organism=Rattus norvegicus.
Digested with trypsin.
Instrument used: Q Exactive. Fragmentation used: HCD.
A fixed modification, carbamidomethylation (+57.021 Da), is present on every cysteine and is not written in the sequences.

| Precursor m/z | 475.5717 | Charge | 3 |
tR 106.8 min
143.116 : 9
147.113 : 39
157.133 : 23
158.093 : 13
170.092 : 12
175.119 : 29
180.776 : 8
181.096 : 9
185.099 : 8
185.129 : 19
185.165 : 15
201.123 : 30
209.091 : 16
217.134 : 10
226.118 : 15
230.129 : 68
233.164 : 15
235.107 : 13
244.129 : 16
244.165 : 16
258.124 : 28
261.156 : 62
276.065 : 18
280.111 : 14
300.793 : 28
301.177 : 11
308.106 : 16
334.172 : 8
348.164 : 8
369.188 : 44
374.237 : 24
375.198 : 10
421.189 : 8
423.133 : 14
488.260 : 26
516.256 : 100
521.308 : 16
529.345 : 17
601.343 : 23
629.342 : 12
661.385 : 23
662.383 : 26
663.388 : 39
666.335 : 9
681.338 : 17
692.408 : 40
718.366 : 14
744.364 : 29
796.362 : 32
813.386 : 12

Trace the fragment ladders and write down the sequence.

A neutral mass of 1423.693 Da follows from the precursor at m/z 475.5717 with charge 3+.

From a start of water plus a proton (19.018), the y ions read from the C-terminal end:
y1 147.113: +128.095 = K
y2 261.156: +114.043 = N
y3 374.237: +113.081 = L/I
y4 521.308: +147.071 = F
y5 681.338: +160.030 = C(+57.02)
y6 796.362: +115.024 = D
Difference between MH+ and the last y ion: 628.34 = a gap, not read here

b ladder as read from the N-terminus, with a proton (1.007) as the base:
b(n) 369.188: +368.181 = a gap, not read here
b(n) 516.256: +147.068 = F
b(n) 629.342: +113.086 = L/I
b(n) 744.364: +115.022 = D

These singly charged ions give only part of the sequence: <368.181>FLDCFLNK. L stands for leucine or isoleucine, which have the same mass.

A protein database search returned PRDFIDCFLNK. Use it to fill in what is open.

368.181 = PRD (calculated 368.181)
Calculated mass 1423.692 Da; observed 1423.693 Da.

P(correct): 99%
Assigned peaks: 516.256 = b4 | 261.156 = y2 | 369.188 = b3 | 147.113 = y1 | 796.362 = y6 | 744.364 = b6 | 488.260 = a4 | 374.237 = y3 | 601.343 = a5 | 681.338 = y5 | 521.308 = y4 | 244.129 = y2-NH3 | 423.133 = int. DCF | 629.342 = b5 | 185.099 = b3 2+ | 421.189 = int. CFL